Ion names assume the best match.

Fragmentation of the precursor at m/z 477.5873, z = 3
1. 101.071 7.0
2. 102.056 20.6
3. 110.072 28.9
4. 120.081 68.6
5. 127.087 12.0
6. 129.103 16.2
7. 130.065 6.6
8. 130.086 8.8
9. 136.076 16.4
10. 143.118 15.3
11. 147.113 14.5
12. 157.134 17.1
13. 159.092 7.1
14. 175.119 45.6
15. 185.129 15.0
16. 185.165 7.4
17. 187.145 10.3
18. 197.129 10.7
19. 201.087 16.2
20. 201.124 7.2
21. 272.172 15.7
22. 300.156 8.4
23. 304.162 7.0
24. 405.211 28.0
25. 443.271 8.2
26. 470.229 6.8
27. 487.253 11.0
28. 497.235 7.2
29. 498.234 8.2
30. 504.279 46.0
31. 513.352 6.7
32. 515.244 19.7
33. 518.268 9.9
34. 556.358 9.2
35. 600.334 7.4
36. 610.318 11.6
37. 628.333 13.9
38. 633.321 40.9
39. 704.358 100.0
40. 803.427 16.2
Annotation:
- imm(E), 102.056
- a2, 157.134
- y1, 175.119
- b2, 185.129
- int(AE), 201.087
- int(VT), 201.124
- int(GEL), 300.156
- y2, 304.162
- y3, 405.211
- y4-NH3, 487.253
- b6-H2O, 497.235
- y4, 504.279
- b6, 515.244
- a7, 600.334
- b7-H2O, 610.318
- b7, 628.333
- y5, 633.321
- y6, 704.358
- y7, 803.427
First choice: LAGSGELVAEVTER (prob. 0.99)
Modified residues: none | Monoisotopic mass: 1429.7413 Da | Error: -0.8 ppm | Matched intensity: 60% | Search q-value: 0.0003 | Precursor neutral mass: 1429.740 Da

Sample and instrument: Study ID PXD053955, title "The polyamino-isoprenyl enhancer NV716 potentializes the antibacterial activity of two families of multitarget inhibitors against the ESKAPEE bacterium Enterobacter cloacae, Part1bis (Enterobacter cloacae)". The sample material stems from Enterobacter cloacae. Sample details: strain: ATCC 23355; material: cell lysate; extract: streptavidin enrichment of click-labelled proteins. Digestion was done with trypsin. The mass spectrometer used for acquisition was Q Exactive Plus. Note that fragments of known charge are reported as if singly charged.